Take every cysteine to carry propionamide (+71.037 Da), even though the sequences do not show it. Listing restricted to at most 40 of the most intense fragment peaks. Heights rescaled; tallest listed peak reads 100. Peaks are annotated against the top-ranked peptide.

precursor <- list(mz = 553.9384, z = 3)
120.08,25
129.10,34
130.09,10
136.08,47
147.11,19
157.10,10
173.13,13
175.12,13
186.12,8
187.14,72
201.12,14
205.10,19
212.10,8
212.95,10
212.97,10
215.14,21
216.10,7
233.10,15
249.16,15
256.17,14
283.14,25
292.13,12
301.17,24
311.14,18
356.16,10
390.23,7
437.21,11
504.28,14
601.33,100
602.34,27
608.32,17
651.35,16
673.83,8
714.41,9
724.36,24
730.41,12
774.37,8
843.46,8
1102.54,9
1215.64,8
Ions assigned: 120.08 imm. F, 129.10 y1-H2O, 130.09 y1-NH3, 136.08 imm. Y, 147.11 y1, 212.10 int. PN, 216.10 int. QS, 283.14 a2, 292.13 int. YQ, 301.17 y6²⁺, 311.14 b2, 356.16 int. PNGS, 390.23 y4, 504.28 y5, 601.33 y6, 714.41 y7, 843.46 y8
Best match: FYYQSQELPNGSVK, 99%
Modified residues: none; Monoisotopic mass: 1658.7940 Da; Error: -0.4 ppm; Intensity explained: 50%; Protein match: Na(+)/H(+) exchange regulatory cofactor NHE-RF3 (PDZK1, Q3T0X8); Position in protein: 336-349; Observed mass: 1658.793 Da

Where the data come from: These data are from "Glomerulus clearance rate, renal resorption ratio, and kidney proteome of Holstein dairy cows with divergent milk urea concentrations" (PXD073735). Sampled organism(s): Bos taurus. Sample details: strain: German Holstein; material: kidney cortex and medulla; medium: total mixed ration, 15% crude protein. The protease used was trypsin. Which instrument? Q Exactive HF.